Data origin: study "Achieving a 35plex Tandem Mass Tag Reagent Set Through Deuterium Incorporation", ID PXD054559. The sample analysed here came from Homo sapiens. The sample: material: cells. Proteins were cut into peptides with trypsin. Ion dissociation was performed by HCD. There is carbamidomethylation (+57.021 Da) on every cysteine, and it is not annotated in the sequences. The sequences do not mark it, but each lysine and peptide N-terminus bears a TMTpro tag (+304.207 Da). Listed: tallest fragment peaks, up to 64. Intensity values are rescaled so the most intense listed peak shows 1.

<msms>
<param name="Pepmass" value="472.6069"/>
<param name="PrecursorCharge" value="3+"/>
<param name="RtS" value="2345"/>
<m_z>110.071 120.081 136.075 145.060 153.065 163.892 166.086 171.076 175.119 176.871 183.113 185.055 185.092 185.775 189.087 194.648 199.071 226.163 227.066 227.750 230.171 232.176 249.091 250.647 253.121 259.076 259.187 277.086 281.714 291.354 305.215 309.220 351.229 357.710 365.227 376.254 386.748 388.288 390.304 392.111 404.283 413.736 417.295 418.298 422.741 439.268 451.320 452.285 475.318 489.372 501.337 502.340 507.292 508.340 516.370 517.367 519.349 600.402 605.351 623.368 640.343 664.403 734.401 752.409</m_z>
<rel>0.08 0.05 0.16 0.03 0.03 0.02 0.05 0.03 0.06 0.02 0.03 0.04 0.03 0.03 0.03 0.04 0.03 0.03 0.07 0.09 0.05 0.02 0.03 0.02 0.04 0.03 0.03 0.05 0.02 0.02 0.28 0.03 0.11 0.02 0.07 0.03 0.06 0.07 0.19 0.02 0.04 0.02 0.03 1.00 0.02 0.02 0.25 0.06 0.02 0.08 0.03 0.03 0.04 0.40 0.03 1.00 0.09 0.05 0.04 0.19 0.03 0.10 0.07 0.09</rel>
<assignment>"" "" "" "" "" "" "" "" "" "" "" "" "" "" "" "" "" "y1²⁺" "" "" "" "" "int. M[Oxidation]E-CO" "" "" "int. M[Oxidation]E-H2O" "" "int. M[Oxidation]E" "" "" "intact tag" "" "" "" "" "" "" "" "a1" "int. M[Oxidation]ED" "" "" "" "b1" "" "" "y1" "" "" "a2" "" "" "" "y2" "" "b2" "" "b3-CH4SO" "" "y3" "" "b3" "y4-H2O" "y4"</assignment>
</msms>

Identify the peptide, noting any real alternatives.
LVM[Oxidation]EDGK
Estimated confidence: very strong